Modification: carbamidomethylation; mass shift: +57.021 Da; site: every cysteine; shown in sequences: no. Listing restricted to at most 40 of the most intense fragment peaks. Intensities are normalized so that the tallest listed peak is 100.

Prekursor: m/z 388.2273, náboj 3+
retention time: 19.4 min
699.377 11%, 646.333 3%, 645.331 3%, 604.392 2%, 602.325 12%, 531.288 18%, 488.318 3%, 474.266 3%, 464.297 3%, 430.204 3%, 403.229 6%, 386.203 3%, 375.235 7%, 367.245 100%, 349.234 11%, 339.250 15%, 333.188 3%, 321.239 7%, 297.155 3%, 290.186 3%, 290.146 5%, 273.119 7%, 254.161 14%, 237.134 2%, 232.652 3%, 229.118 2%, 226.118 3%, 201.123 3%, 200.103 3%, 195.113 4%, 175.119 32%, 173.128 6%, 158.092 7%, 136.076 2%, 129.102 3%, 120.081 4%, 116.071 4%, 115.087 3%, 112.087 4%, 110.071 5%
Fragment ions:
367.245 b3
175.119 y1
531.288 y5
339.250 a3
254.161 b2
602.325 y6
349.234 b3-H2O
699.377 y7
158.092 y1-NH3
273.119 y2-NH3
403.229 y3
290.146 y2
112.087 imm R-NH3
195.113 internal-PP
232.652 b4++
226.118 internal-PAG
386.203 y3-NH3
201.123 internal-LD-CO
297.155 internal-PAGA
474.266 y4
464.297 b4
200.103 internal-AGA
229.118 internal-LD
237.134 b2-NH3
Proposed peptides:
1. RPLPPAGALDR [firm]
Modifications: none
Elemental formula: C51H87N17O14
Mass error: -1.5 ppm
Source protein: RRM domain-containing protein (O3P69_016372, A0AAW0TDX0)
Protein positions: 159-169
Taxon: Scylla paramamosain
Order taken from the database: R1-P2

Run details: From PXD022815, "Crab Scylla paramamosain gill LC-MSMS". Derived from Scylla paramamosain. Digestion protease: trypsin. Instrument = Orbitrap Fusion Lumos; fragmentation = HCD.